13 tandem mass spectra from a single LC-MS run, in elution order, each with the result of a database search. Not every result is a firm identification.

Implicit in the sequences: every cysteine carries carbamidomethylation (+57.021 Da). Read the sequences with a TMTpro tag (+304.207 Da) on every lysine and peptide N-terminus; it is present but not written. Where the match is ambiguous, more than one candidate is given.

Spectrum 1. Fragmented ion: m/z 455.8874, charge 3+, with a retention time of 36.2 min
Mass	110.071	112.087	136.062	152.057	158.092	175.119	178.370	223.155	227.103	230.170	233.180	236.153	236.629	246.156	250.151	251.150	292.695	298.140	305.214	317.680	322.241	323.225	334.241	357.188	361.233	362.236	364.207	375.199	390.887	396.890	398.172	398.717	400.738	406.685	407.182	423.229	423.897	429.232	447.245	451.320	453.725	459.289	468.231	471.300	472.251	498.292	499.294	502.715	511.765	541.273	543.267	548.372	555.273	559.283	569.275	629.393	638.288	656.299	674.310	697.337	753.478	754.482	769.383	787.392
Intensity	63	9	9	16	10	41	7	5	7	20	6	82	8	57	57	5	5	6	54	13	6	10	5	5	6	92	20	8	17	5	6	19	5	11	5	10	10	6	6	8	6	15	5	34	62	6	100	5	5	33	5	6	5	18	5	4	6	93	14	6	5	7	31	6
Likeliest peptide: GHLDS(ph)PEAR (99%)
Explained peaks: 110.071: imm. H, 112.087: imm. R-NH3, 158.092: y(1)-NH3, 175.119: y(1), 223.155: internal HL-CO, 227.103: internal PE, 236.629: y(4)++, 246.156: y(2), 250.151: b(2)++, 251.150: internal HL, 298.140: internal PEA, 305.214: whole tag, 334.241: a(1), 357.188: y(3)-H2O, 362.236: b(1), 364.207: b(4)++, 375.199: y(3), 398.717: b(5)-H3PO4++, 423.229: precursor-H3PO4+++, 447.245: b(6)-H3PO4++, 453.725: y(8)-H3PO4++, 471.300: a(2), 472.251: y(4), 499.294: b(2), 502.715: y(8)++, 511.765: b(7)-H3PO4++, 541.273: y(5)-H3PO4, 656.299: y(6)-H3PO4, 769.383: y(7)-H3PO4

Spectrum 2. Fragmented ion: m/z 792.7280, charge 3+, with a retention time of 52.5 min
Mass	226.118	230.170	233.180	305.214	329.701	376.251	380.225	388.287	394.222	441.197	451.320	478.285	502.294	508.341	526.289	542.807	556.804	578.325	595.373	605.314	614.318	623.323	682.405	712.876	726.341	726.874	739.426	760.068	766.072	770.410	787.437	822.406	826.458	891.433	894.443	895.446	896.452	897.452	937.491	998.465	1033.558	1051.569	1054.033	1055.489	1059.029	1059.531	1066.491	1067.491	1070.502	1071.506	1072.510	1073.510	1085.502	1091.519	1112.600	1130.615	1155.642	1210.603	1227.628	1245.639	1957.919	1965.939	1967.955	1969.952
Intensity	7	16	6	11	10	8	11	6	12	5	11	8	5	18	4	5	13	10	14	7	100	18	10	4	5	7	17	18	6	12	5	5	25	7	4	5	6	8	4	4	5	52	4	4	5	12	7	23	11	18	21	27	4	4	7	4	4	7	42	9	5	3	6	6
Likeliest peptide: AGS(ph)REPVEDPQSGSSGK (99%)
Explained peaks: 226.118: internal PQ, 305.214: whole tag, 329.701: b(4)-H3PO4++, 376.251: b(1), 394.222: b(5)-H3PO4++, 441.197: internal PVED, 451.320: y(1), 502.294: b(3)-H3PO4, 508.341: y(2), 526.289: y(8)++, 556.804: b(8)-H3PO4++, 595.373: y(3), 614.318: b(9)-H3PO4++, 682.405: y(4), 726.874: b(11)-H3PO4++, 739.426: y(5), 760.068: precursor-H3PO4+++, 787.437: b(5)-H3PO4, 826.458: y(6), 937.491: y(7)-NH3, 1033.558: y(8)-H2O, 1051.569: y(8), 1112.600: b(8)-H3PO4, 1227.628: b(9)-H3PO4

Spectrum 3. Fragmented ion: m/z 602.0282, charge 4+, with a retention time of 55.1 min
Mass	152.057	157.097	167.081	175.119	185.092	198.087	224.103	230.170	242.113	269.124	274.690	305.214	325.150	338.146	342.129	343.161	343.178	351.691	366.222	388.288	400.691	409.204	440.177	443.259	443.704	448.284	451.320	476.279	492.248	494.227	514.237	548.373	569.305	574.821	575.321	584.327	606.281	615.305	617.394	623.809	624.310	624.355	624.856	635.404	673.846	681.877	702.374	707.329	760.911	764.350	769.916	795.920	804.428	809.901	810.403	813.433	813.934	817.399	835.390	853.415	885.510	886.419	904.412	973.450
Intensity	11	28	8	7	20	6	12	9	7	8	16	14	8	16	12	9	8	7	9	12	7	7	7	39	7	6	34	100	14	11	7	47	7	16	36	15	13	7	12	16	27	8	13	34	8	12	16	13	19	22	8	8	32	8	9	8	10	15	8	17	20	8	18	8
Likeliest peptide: GNPEDSCASEAPGNS(ph)PK (99%)
Explained peaks: 269.124: internal PGN, 274.690: y(2)++, 305.214: whole tag, 342.129: internal PED, 366.222: y(4)-H3PO4++, 443.259: y(6)-H3PO4++, 448.284: a(2), 451.320: y(1), 476.279: b(2), 492.248: y(6)++, 548.373: y(2), 617.394: y(3)-H3PO4, 702.374: b(4), 817.399: b(5), 885.510: y(6)-H3PO4, 973.450: y(16)-H3PO4++

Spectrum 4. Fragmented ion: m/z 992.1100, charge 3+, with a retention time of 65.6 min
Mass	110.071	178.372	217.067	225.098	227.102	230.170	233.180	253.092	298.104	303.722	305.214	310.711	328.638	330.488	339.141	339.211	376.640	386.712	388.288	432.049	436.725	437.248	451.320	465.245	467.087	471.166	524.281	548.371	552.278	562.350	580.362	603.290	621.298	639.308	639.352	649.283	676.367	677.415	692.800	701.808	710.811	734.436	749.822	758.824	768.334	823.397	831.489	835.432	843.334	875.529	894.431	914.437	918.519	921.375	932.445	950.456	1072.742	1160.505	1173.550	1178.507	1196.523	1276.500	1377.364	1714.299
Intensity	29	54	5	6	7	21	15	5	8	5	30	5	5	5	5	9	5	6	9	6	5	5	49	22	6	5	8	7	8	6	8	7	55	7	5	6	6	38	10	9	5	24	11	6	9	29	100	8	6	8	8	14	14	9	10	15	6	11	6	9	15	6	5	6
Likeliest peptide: CSSPVDMDHS(ph)NAEGGQSPGPEK (99%)
Explained peaks: 110.071: imm. H, 225.098: internal DH-CO, 227.102: internal PE, 253.092: internal DH, 305.214: whole tag, 339.211: y(3)++, 437.248: a(1), 451.320: y(1), 465.245: b(1), 524.281: a(2), 552.278: b(2), 562.350: y(2)-H2O, 580.362: y(2), 621.298: b(3)-H2O, 639.308: b(3), 677.415: y(3), 701.808: b(10)-H3PO4++, 734.436: y(4), 758.824: b(11)-H3PO4++, 831.489: y(5), 835.432: b(5), 843.334: b(12)++, 918.519: y(6), 932.445: b(6)-H2O, 950.456: b(6), 1178.507: b(8)-H2O, 1196.523: b(8)

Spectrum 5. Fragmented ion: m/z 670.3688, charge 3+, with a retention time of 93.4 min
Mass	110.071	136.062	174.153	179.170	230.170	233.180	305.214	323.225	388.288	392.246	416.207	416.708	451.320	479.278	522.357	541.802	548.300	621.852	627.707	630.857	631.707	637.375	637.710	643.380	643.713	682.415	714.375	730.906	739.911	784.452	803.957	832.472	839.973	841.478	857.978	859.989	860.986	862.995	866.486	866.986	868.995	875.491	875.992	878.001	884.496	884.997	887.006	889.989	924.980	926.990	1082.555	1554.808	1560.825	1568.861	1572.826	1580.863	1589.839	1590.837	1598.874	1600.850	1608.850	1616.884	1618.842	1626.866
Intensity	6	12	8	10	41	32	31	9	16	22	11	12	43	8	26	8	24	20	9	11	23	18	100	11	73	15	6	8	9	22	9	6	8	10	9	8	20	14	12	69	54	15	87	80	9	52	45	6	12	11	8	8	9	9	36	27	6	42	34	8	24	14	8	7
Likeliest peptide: SSS(ph)FKDFAK (95%)
Explained peaks: 305.214: whole tag, 392.246: b(1), 451.320: y(1), 479.278: b(2), 522.357: y(2), 548.300: b(3)-H3PO4, 621.852: b(6)-H3PO4++, 637.710: precursor-H3PO4+++, 682.415: y(6)++, 730.906: b(8)-H3PO4++, 784.452: y(4)

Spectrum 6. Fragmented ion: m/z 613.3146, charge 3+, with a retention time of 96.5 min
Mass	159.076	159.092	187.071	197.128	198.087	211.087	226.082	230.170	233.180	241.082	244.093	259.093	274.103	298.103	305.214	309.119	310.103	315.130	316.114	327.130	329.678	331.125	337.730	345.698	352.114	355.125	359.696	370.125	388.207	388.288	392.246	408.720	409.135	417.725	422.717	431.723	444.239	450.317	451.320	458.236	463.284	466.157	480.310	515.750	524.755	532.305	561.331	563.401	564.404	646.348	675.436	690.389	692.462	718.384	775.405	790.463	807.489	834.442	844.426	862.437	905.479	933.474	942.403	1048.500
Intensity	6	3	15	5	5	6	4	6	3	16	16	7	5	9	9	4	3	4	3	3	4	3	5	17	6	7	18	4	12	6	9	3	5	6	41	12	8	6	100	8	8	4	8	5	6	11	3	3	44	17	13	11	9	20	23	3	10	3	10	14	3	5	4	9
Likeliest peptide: SAS(ph)WGSADQLK (99%)
Explained peaks: 159.076: internal SA, 159.092: imm. W, 187.071: internal AD, 244.093: internal DQ, 274.103: internal SAD, 305.214: whole tag, 315.130: internal ADQ, 331.125: internal GSAD, 392.246: b(1), 451.320: y(1), 463.284: b(2), 532.305: b(3)-H3PO4, 564.404: y(2), 675.436: y(3)-NH3, 692.462: y(3), 718.384: b(4)-H3PO4, 775.405: b(5)-H3PO4, 790.463: y(4)-NH3, 807.489: y(4), 862.437: b(6)-H3PO4, 933.474: b(7)-H3PO4, 942.403: b(6)-H2O, 1048.500: b(8)-H3PO4

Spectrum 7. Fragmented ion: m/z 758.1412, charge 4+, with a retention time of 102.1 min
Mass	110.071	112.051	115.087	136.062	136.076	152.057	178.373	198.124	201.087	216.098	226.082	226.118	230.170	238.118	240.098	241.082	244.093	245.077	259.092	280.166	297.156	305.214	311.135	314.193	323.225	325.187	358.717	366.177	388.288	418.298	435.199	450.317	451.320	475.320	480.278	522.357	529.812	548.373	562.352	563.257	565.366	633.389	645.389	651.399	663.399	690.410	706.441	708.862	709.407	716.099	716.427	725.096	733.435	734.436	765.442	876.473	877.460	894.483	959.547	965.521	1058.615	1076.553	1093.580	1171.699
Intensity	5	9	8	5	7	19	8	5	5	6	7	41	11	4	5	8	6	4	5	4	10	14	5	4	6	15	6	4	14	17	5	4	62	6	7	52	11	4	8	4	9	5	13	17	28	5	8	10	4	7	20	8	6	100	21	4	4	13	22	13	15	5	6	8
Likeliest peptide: LGSTAPQVLNTSS(ph)PAQQAENEAK (70%) or LGSTAPQVLNTS(ph)SPAQQAENEAK (15%) or LGSTAPQVLNT(ph)SSPAQQAENEAK (10%)
Localization is not certain.
Explained peaks (first sequence): 198.124: internal PQ-CO, 201.087: internal AE, 216.098: internal NT, 226.082: internal EN-H2O, 226.118: internal PQ, 244.093: internal EN, 297.156: internal APQ, 305.214: whole tag, 325.187: internal PQV, 418.298: b(1), 451.320: y(1), 475.320: b(2), 522.357: y(2), 562.352: b(3), 633.389: y(3)-H2O, 645.389: b(4)-H2O, 651.399: y(3), 663.399: b(4), 706.441: a(5), 716.427: b(5)-H2O, 734.436: b(5), 765.442: y(4), 876.473: y(5)-H2O, 877.460: y(5)-NH3, 894.483: y(5), 959.547: b(7), 965.521: y(6), 1058.615: b(8), 1076.553: y(7)-NH3, 1093.580: y(7), 1171.699: b(9)

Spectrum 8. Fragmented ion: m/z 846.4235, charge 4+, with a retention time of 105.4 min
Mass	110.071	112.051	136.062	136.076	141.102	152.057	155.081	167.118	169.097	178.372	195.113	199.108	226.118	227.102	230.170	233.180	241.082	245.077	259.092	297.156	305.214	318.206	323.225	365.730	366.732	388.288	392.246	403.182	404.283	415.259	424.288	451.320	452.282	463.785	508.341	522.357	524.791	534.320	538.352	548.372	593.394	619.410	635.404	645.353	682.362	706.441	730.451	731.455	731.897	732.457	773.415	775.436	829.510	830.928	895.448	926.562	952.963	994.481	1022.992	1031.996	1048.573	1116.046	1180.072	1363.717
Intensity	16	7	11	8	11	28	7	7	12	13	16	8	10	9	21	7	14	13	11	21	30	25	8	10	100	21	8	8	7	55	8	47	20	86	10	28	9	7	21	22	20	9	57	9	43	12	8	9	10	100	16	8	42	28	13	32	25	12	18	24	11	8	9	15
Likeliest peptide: FPVREDLSDVT(ph)DEDTGPAQPPPPSK (99%)
Explained peaks: 141.102: internal PA-CO, 155.081: internal GP, 167.118: internal PP-CO, 169.097: internal PA, 195.113: internal PP, 226.118: internal QP, 245.077: internal ED, 297.156: internal PAQ, 305.214: whole tag, 318.206: y(3)++, 366.732: y(4)++, 415.259: y(5)++, 424.288: a(1), 451.320: y(1), 452.282: b(1), 463.785: y(6)++, 524.791: b(6)++, 538.352: y(2), 635.404: y(3), 682.362: b(9)++, 731.897: b(10)++, 732.457: y(4), 773.415: b(11)-H3PO4++, 829.510: y(5), 830.928: b(12)-H3PO4++, 895.448: b(13)-H3PO4++, 926.562: y(6), 952.963: b(14)-H3PO4++, 1031.996: b(16)-H3PO4++, 1048.573: b(6), 1116.046: b(18)-H3PO4++, 1180.072: b(19)-H3PO4++, 1363.717: b(9)

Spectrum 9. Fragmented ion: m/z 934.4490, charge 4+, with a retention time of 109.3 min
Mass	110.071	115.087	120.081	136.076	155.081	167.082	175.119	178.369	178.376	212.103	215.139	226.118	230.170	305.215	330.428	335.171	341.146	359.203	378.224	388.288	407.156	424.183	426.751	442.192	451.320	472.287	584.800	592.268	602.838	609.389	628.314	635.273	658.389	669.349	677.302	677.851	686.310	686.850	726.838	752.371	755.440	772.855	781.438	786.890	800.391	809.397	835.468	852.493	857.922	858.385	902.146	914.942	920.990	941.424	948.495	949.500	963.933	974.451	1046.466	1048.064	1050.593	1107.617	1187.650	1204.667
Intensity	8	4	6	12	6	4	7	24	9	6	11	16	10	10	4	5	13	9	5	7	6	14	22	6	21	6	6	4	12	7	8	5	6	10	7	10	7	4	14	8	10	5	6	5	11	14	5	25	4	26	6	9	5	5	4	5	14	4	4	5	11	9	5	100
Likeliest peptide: T(ph)SSDSALHTSVMNPNPQDTYPGPTPPSVLPSR (30%) or TS(ph)SDSALHTSVMNPNPQDTYPGPTPPSVLPSR (25%) or TSSDS(ph)ALHTSVMNPNPQDTYPGPTPPSVLPSR (20%) or TSS(ph)DSALHTSVMNPNPQDTYPGPTPPSVLPSR (20%)
Localization is not certain.
Explained peaks (first sequence): 110.071: imm. H, 136.076: imm. Y, 155.081: internal PG, 175.119: y(1), 212.103: internal NP, 226.118: internal PQ, 305.215: whole tag, 341.146: internal PQD, 359.203: y(3), 378.224: y(7)++, 426.751: y(8)++, 442.192: internal PQDT, 472.287: y(4), 592.268: b(8)++, 602.838: y(12)++, 658.389: y(6), 677.302: b(10)-H2O++, 686.310: b(10)++, 686.850: b(11)-H3PO4++, 726.838: b(11)-H2O++, 752.371: b(12)-H3PO4++, 755.440: y(7), 809.397: b(13)-H3PO4++, 835.468: y(8)-NH3, 852.493: y(8), 857.922: b(14)-H3PO4++, 858.385: b(13)++, 914.942: b(15)-H3PO4++, 948.495: b(7)-H3PO4, 963.933: b(15)++, 1046.466: b(7), 1050.593: y(10), 1107.617: y(11), 1187.650: y(12)-NH3, 1204.667: y(12)

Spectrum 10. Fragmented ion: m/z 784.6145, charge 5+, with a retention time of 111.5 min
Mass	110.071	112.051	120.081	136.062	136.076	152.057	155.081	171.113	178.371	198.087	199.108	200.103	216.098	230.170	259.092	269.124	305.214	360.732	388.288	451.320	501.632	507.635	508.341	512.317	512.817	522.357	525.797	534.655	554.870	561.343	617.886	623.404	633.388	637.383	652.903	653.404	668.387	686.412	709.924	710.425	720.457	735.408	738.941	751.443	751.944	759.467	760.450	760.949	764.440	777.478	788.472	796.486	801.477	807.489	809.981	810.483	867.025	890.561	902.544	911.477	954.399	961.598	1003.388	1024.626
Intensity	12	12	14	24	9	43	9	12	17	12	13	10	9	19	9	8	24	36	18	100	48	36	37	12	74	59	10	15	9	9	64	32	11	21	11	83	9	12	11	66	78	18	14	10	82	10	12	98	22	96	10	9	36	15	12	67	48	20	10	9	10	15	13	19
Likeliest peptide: KSAEPLANTVLAS(ph)ETEEEGNAQALGPTAK (60%) or KSAEPLANTVLASET(ph)EEEGNAQALGPTAK (35%)
Localization is not certain.
Explained peaks (first sequence): 155.081: internal GP, 171.113: internal LG, 198.087: internal NT-H2O, 199.108: internal PT, 200.103: internal AQ, 216.098: internal NT, 259.092: internal EE, 305.214: whole tag, 360.732: y(4)++, 451.320: y(1), 512.817: b(4)++, 522.357: y(2), 561.343: b(5)++, 617.886: b(6)++, 623.404: y(3), 653.404: b(7)++, 710.425: b(8)++, 720.457: y(4), 751.944: b(9)-H2O++, 759.467: y(5)-H2O, 760.450: y(5)-NH3, 760.949: b(9)++, 777.478: y(5), 801.477: b(10)-H2O++, 810.483: b(10)++, 867.025: b(11)++, 890.561: y(6), 902.544: b(12)++, 961.598: y(7), 1024.626: b(4)

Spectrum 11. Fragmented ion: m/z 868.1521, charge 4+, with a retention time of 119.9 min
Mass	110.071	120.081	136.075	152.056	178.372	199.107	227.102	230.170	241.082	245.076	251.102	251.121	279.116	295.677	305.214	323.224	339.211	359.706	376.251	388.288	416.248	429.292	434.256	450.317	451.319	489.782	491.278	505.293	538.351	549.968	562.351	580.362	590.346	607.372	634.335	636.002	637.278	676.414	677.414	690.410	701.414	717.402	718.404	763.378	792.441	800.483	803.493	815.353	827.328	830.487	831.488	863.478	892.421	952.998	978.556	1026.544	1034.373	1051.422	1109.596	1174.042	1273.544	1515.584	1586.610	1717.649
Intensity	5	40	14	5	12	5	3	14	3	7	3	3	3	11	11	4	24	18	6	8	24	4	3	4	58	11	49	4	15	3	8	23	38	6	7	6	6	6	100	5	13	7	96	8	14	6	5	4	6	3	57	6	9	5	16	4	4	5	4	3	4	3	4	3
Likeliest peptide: ADVQLFMADDAYSHHS(ph)GVDYADPEK (45%) or ADVQLFMADDAYS(ph)HHSGVDYADPEK (40%) or ADVQLFMADDAY(ph)SHHSGVDYADPEK (15%)
Localization is not certain.
Explained peaks (first sequence): 110.071: imm. H, 120.081: imm. F, 136.075: imm. Y, 199.107: internal PE-CO, 227.102: internal PE, 251.102: internal YS, 251.121: internal FM-CO, 279.116: internal FM, 305.214: whole tag, 339.211: y(3)++, 376.251: b(1), 451.319: y(1), 491.278: b(2), 562.351: a(3), 580.362: y(2), 590.346: b(3), 677.414: y(3), 690.410: a(4), 718.404: b(4), 792.441: y(4), 803.493: a(5), 815.353: b(19)+++, 831.488: b(5), 863.478: y(5), 978.556: b(6), 1026.544: y(6), 1109.596: b(7)

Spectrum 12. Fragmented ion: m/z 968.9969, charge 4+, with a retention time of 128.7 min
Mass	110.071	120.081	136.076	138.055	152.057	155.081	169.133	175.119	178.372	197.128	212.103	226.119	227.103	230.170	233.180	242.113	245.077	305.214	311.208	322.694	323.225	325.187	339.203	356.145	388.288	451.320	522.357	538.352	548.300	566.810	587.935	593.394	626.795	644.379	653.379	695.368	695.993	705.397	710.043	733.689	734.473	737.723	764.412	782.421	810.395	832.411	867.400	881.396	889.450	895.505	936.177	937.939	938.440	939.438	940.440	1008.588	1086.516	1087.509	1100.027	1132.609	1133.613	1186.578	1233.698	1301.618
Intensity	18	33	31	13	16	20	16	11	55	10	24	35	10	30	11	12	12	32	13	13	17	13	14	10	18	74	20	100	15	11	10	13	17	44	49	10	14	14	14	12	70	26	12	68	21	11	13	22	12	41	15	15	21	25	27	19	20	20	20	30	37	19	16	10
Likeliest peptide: RNS(ph)PMAQTPPCHLPNIPGVTSPGALIEDSK (75%) or RNSPMAQT(ph)PPCHLPNIPGVTSPGALIEDSK (15%)
Localization is not certain.
Explained peaks (first sequence): 110.071: imm. H, 226.119: internal PGA, 242.113: internal SPG, 305.214: whole tag, 322.694: b(3)-H3PO4++, 325.187: internal LPN, 339.203: internal PGAL, 451.320: y(1), 538.352: y(2), 587.935: b(12)+++, 626.795: b(8)-H2O++, 644.379: b(3)-H3PO4, 653.379: y(3), 695.993: b(15)+++, 733.689: b(16)+++, 764.412: y(4)-H2O, 782.421: y(4), 832.411: b(12)-H3PO4++, 881.396: b(12)++, 895.505: y(5), 937.939: b(13)++, 938.440: b(13)++ iso1, 1008.588: y(6), 1100.027: b(16)++, 1233.698: y(9)

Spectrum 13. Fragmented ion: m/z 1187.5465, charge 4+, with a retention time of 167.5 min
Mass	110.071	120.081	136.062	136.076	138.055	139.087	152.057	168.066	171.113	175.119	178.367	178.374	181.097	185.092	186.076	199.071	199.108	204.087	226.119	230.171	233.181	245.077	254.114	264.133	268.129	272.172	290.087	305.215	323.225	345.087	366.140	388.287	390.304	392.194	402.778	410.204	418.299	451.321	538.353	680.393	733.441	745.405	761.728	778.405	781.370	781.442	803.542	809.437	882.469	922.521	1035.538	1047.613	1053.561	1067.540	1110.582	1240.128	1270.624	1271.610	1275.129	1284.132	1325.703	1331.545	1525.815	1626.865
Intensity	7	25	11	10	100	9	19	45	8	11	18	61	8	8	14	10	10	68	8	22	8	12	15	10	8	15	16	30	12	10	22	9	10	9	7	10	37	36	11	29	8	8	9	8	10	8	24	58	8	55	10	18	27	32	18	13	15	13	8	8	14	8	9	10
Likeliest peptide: IFDEIMGCFCDS(ph)PPQSPTFPESGHTSLYDEDKVPR (55%) or IFDEIMGCFCDSPPQS(ph)PTFPESGHTSLYDEDKVPR (45%)
Localization is not certain.
Explained peaks (first sequence): 110.071: imm. H, 120.081: imm. F, 136.076: imm. Y, 175.119: y(1), 272.172: y(2), 305.215: whole tag, 390.304: a(1), 410.204: internal PPQS, 418.299: b(1), 680.393: b(3), 781.442: a(4), 803.542: y(4), 809.437: b(4), 882.469: y(12)++, 922.521: b(5), 1047.613: y(6), 1053.561: b(6), 1067.540: y(16)++, 1110.582: b(7), 1240.128: y(19)++, 1270.624: b(8), 1275.129: y(20)-NH3++, 1325.703: y(8), 1525.815: y(10), 1626.865: y(11)

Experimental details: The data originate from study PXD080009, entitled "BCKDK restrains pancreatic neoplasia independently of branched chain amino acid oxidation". Sample source (organism): Mus musculus. Pancreas ground under liquid nitrogen, lysed with SDC, S-trap tryptic digestion, TMTpro 16-plex labelling, Fe-NTA phosphopeptide enrichment, nanoLC Orbitrap Fusion Lumos with FAIMS, DDA hrMS2. Sample details: material: pancreas tissue; extract: phosphopeptide enrichment (Fe-NTA). Enzymatic digestion was performed using trypsin. For these measurements the instrument was Orbitrap Fusion Lumos and fragmentation was done by HCD.